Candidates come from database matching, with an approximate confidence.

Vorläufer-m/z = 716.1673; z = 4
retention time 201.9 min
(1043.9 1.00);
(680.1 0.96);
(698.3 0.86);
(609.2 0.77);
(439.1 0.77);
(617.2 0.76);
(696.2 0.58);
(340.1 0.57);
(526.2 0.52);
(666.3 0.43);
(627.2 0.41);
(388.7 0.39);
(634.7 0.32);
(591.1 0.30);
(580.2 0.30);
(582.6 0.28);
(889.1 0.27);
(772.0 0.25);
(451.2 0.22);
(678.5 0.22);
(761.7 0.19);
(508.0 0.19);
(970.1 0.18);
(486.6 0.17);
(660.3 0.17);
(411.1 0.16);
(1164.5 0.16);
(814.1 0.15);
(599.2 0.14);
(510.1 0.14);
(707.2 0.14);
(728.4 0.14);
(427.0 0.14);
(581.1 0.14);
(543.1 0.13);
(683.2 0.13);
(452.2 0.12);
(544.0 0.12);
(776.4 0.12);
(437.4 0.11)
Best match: (+304.21)-VLADVAVIFSGLHPTNFPVEK(+304.21)
Posterior probability: 90%
Next best: n/a
Chemical formula: C122[13C]14H215N27[15N]4O35 | Calculated monoisotopic mass: 2860.6348 Da | Precursor mass error: +1.8 ppm | Cleavages seen: 8 of 20 | Organism: Mus musculus
Interpreted peaks: y4++ = 388.7, b6++ = 437.4, y1 = 451.2, y2 = 580.2, y2 M+1 = 581.1, b10++ = 660.3, b11-H2O++ = 680.1, y11++ = 772.0, y4 = 776.4, b13++ = 814.1, y13++ = 889.1, b16++ = 970.1, b17++ = 1043.9

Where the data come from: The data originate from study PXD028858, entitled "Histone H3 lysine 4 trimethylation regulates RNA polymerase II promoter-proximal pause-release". Sample species: Mus musculus. Sample details: strain: E14 embryonic stem cells, DPY30-mAID; material: cells; extract: immunoprecipitate; mixed conditions: vehicle (DMSO) 0 h and auxin 8 h; anti-RNA polymerase II and IgG control pull-downs. For digestion, trypsin was used. Fragment spectra were generated by CID and measured on Orbitrap Fusion Lumos. Fragment m/z values are accurate only to about 0.5.